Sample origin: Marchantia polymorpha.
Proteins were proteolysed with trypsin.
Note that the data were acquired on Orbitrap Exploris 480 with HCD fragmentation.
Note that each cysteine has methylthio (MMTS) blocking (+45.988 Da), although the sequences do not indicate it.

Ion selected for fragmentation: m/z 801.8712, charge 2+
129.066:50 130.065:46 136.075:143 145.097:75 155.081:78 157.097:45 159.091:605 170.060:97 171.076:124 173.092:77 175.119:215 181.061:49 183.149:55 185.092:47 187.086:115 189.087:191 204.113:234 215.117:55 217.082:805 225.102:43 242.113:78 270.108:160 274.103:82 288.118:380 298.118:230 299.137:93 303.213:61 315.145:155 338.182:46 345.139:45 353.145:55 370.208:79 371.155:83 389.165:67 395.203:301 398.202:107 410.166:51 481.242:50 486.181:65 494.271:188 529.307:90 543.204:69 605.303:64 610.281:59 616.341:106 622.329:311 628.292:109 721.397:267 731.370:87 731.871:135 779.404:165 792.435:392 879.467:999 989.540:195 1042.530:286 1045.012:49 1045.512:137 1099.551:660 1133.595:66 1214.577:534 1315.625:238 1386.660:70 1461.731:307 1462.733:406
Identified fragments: 175.119 y1; 338.182 y2; 395.203 y3; 494.271 y4; 622.329 y5; 721.397 y6; 792.435 y7; 879.467 y8; 1042.530 y9; 1099.551 y10; 1214.577 y11; 1315.625 y12; 1386.660 y13; 217.082 b2; 288.118 b3; 389.165 b4; 605.303 y5-17; 270.108 b3-18; 371.155 b4-18; 486.181 b5-18; 543.204 b6-18; 189.087 a2; 145.097 int. AT-28; 155.081 int. AT-18; 157.097 int. VG; 173.092 int. AT; 274.103 int. TDG; 345.139 int. ATDG; 136.075 imm. Y
Call: TDATDGYSAVQVGYR
Estimated probability: 99%
Competing matches: -
Error: -2.7 ppm; Explained intensity: 61%; Bonds covered: 13 of 14; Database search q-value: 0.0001; Residues whose order the peaks leave open: T1-D2